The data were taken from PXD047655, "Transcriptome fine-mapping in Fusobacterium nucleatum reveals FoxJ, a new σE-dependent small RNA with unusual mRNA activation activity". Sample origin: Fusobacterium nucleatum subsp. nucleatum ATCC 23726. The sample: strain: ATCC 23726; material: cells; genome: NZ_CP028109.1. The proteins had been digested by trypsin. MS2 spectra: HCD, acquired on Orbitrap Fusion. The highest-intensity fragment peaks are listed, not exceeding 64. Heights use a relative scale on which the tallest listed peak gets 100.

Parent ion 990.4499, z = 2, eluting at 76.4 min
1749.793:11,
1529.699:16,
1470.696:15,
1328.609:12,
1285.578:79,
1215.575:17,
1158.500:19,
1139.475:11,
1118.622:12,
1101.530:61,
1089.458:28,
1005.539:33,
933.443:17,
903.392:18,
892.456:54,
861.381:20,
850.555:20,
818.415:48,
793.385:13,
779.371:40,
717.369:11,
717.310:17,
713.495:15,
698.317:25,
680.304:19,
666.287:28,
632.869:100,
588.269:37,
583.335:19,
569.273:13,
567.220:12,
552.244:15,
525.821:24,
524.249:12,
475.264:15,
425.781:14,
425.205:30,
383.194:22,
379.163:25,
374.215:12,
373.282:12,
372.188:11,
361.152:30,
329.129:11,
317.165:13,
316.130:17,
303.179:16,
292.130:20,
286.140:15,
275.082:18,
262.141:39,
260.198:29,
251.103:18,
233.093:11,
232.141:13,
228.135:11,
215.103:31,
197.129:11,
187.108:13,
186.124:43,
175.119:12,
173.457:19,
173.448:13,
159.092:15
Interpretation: GAYSMGKPVGEWEYYDK
P(correct): 0.99
Runners-up: none close
Modifications: none
Molecular formula: C91H126N20O28S
Bonds covered: 11 of 16
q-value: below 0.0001
Measured neutral mass: 1978.885 Da
Order not fixed by the main ion series: G1-Y3, P8-V9, G10-E11, D16-K17
Annotation: y2 +DK 262.141, y3 +Y 425.205, y4 +Y 588.269, y5 +E 717.310, y6 +W 903.392, y8 +GE 1089.458, y10 +PV 1285.578, y12 +GK 1470.696, b3 +GAY 292.130, b4 +S 379.163, b6 +MG 567.220, b4-H2O 361.152, int VGE 286.140, int MGK 317.165, int PVGE 383.194, int PVGEW 569.273, int PVGEWE 698.317, imm(W) 159.092